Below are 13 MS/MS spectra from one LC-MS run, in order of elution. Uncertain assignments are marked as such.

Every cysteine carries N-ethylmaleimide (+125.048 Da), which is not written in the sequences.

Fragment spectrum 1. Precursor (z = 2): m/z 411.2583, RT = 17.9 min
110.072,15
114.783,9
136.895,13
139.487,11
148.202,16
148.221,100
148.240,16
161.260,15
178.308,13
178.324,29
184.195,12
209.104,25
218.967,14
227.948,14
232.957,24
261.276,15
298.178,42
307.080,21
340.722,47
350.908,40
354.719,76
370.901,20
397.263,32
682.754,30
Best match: no peptide assigned
Observed mass: 820.502 Da

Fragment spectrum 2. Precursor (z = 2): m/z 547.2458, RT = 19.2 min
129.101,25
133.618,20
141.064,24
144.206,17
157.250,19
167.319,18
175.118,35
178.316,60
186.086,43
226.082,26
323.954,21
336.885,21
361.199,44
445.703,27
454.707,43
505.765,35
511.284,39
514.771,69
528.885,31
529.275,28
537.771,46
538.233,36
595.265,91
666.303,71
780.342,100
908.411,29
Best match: ANQNASM(+15.99)WR
Reliability: 90%
Close rivals: none
Monoisotopic mass: 1092.4771 Da
Backbone bonds with an ion: 6 of 8
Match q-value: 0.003
Protein match: BY PROTMAP: gi|472587049|gb|EMS24548.1| MFS transporter, siderochrome-iron transporter [Rhodosporidium toruloides NP11] gi|647394766|emb|CDR36000.1| RHTO0S01e11980g1_1 [Rhodosporidium toruloides] (FGENESH: predicted gene_2.369, A0A0K3C6P7)
Observed mass: 1092.477 Da
Peak labels: {"175.118": "y1", "186.086": "b2", "361.199": "y2", "445.703": "y7-H2O++", "454.707": "y7++", "538.233": "precursor-H2O++", "595.265": "y4", "666.303": "y5", "780.342": "y6", "908.411": "y7"}

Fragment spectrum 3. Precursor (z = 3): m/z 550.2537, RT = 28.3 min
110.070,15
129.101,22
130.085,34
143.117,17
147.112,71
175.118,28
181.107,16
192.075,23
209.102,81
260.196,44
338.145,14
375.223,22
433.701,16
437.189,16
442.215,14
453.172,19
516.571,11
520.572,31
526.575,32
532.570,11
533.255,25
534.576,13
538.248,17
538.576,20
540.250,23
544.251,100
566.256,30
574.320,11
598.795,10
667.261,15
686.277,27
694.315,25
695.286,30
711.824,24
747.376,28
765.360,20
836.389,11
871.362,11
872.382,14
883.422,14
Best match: unknown
Observed mass: 1647.739 Da

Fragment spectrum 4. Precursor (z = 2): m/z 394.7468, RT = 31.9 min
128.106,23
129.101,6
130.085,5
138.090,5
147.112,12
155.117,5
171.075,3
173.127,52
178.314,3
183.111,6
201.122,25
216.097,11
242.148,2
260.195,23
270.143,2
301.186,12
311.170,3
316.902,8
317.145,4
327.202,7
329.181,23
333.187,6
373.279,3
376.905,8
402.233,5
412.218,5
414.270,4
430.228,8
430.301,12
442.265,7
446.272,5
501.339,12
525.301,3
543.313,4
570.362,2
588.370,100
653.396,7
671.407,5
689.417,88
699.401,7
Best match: VTSAGLIK
Reliability: 99%
Close rivals: none
Monoisotopic mass: 787.4804 Da
Backbone bonds with an ion: 7 of 7
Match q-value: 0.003
Observed mass: 787.479 Da
Peak labels: {"129.101": "y1-H2O", "130.085": "y1-NH3", "147.112": "y1", "173.127": "a2", "183.111": "b2-H2O", "201.122": "b2", "216.097": "SAG internal", "242.148": "AGL internal", "260.195": "y2", "270.143": "b3-H2O", "317.145": "TSAG internal", "329.181": "SAGL internal", "373.279": "y3", "430.301": "y4", "501.339": "y5", "570.362": "y6-H2O", "588.370": "y6", "671.407": "y7-H2O", "689.417": "y7"}

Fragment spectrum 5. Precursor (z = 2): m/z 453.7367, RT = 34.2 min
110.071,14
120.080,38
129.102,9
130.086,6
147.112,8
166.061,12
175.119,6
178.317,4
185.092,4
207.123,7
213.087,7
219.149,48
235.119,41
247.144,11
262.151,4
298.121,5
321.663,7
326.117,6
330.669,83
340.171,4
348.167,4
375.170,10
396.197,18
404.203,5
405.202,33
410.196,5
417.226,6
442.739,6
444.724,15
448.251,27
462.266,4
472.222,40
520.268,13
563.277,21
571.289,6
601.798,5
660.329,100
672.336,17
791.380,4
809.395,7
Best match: VFPDSVSR
Reliability: 95%
Close rivals: none
Monoisotopic mass: 905.4607 Da
Backbone bonds with an ion: 6 of 7
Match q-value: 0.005
Observed mass: 905.459 Da
Peak labels: {"120.080": "F immonium", "175.119": "y1", "185.092": "PD-CO internal", "213.087": "PD internal", "219.149": "a2", "247.144": "b2", "262.151": "y2", "321.663": "y6-H2O++", "330.669": "y6++", "404.203": "y7++", "448.251": "y4", "563.277": "y5", "660.329": "y6"}

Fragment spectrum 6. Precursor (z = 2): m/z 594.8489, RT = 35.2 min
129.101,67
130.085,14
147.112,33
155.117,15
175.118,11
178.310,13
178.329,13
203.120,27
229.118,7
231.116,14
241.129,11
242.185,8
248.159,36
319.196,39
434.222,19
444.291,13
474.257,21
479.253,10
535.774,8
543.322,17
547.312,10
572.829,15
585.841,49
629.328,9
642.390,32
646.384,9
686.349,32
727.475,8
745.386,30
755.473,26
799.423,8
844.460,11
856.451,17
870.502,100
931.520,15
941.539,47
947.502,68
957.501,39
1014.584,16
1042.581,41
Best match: RTVSVVIDATK
Reliability: 95%
Close rivals: none
Monoisotopic mass: 1187.6874 Da
Backbone bonds with an ion: 6 of 10
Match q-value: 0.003
Protein match: Uricase (FGENESH: predicted gene_13.118, A0A0K3CP09)
Observed mass: 1187.683 Da
Peak labels: {"129.101": "y1-H2O", "130.085": "y1-NH3", "147.112": "y1", "229.118": "ID internal", "241.129": "b2-NH3", "248.159": "y2", "319.196": "y3", "434.222": "y4", "543.322": "b5", "547.312": "y5", "585.841": "precursor-H2O++", "642.390": "b6", "727.475": "a7", "755.473": "b7", "870.502": "b8", "941.539": "b9", "1014.584": "y10-H2O", "1042.581": "b10"}

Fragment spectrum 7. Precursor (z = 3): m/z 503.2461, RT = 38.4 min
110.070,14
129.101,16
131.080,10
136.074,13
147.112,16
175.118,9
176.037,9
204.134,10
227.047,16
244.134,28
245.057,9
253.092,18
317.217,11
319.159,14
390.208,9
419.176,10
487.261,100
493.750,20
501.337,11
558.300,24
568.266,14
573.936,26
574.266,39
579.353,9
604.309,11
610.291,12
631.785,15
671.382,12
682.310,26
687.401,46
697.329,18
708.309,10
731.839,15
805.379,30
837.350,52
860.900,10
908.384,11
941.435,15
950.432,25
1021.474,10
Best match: WRDSYELAPSQR
Reliability: 95%
Close rivals: none
Monoisotopic mass: 1506.7215 Da
Backbone bonds with an ion: 6 of 11
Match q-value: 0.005
Observed mass: 1506.716 Da
Peak labels: {"136.074": "Y immonium", "175.118": "y1", "244.134": "y4++", "390.208": "y3", "419.176": "b6++", "487.261": "y4", "558.300": "y5", "574.266": "y10-H2O++", "671.382": "y6", "708.309": "b5", "837.350": "b6", "950.432": "b7", "1021.474": "b8"}

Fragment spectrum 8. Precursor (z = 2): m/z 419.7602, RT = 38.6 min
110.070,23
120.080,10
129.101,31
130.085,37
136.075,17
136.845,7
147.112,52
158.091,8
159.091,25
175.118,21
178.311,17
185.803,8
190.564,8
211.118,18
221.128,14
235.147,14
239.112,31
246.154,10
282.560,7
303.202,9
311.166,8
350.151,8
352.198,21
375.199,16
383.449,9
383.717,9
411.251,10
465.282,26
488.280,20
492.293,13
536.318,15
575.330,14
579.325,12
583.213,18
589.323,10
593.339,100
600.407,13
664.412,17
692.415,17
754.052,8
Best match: not identified
Observed mass: 837.506 Da

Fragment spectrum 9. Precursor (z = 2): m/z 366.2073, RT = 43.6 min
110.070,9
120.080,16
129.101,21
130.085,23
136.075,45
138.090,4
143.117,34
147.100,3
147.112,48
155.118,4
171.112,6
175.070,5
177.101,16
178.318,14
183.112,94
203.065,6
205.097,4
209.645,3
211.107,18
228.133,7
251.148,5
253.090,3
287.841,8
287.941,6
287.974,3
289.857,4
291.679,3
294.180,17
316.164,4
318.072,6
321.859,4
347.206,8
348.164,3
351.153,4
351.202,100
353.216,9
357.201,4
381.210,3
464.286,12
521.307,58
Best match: unassigned
Observed mass: 730.400 Da

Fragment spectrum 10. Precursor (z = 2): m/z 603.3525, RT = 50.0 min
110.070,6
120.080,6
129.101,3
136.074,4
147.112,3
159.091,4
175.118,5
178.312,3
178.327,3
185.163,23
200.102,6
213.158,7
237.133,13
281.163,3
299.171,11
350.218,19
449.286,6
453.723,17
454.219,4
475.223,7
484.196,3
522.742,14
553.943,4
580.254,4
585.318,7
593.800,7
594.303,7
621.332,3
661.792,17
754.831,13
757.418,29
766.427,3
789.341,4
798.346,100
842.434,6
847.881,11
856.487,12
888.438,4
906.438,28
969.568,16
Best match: VHLVPSLPTSR
Reliability: 80%
Close rivals: other (20%)
Observed mass: 1204.690 Da
Peak labels: {"110.070": "H immonium", "175.118": "y1", "237.133": "b2", "350.218": "b3", "449.286": "b4", "757.418": "y7", "856.487": "y8", "969.568": "y9"}

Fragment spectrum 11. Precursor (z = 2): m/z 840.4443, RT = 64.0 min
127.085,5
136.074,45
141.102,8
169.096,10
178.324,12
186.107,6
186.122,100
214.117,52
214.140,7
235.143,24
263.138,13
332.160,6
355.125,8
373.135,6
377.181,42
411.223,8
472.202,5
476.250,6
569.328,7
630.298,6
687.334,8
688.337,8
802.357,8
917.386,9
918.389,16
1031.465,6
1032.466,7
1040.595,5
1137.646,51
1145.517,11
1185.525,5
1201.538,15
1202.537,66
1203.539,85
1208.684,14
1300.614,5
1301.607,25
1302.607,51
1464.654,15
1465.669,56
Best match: ENEVAPPPTVSLELGK
Reliability: 70%
Close rivals: other (30%)
Observed mass: 1678.874 Da
Peak labels: {"186.122": "y2-H2O", "355.125": "b3-H2O", "373.135": "b3", "472.202": "b4", "569.328": "y11++", "1040.595": "y10", "1137.646": "y11", "1208.684": "y12"}
Looks chimeric with: NVYVGNIDDFETYK (2+, m/z 838.89): b2 214.117, b3 377.181, y3 411.223, b4 476.250, y5 687.334, y6 802.357, y7 917.386, y10 1201.538

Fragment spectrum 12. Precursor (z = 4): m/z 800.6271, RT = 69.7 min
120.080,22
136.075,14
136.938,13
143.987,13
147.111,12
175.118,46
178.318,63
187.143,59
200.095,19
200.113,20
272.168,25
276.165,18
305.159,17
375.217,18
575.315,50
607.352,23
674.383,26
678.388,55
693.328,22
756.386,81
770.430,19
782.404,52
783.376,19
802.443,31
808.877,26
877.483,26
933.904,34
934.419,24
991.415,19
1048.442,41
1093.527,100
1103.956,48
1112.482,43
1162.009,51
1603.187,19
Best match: not identified
Observed mass: 3198.479 Da

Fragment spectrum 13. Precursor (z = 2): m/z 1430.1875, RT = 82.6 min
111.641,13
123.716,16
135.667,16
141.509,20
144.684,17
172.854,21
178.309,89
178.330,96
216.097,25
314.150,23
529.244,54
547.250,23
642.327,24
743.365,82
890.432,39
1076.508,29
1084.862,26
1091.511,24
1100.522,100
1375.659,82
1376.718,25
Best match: not identified
Observed mass: 2858.360 Da

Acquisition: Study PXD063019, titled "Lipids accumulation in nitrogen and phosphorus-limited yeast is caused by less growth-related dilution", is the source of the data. Species listed for the study: Yarrowia lipolytica and Rhodotorula toruloides. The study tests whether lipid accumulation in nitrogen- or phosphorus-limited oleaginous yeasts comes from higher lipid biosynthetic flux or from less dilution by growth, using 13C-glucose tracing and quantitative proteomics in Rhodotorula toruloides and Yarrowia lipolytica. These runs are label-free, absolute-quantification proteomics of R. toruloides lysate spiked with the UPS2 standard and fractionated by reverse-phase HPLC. Sample conditions: strain: IFO0880; material: cells; method: label-free data-dependent acquisition, Orbitrap Fusion Lumos. Digestion of the proteins employed trypsin. Fragmentation was done with HCD.